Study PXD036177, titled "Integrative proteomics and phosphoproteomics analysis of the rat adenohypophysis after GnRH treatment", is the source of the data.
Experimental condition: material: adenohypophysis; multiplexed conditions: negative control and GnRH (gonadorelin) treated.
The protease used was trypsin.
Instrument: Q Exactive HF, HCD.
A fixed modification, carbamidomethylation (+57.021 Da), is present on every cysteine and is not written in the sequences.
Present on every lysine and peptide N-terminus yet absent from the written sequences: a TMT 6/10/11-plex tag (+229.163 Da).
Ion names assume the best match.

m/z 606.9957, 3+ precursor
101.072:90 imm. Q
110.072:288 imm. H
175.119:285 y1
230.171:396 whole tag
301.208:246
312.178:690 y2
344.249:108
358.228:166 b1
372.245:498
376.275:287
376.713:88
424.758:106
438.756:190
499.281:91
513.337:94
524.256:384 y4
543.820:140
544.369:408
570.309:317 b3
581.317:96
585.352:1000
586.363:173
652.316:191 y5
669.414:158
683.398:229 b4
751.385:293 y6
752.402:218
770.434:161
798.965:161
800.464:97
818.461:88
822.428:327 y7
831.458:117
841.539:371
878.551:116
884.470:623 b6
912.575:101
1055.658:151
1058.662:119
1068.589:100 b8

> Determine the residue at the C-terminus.
Arginine [R].

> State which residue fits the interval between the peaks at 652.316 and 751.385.
Peak-to-peak difference 99.069; matches valine (V), residue mass 99.068.

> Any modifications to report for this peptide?
None to report.

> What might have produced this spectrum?
QPDLSNIAVQPDHR
How sure: 0.99
Lower-ranked matches: none in contention

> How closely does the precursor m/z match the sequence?
The theoretical m/z is 606.9935, which gives an error of +3.6 ppm.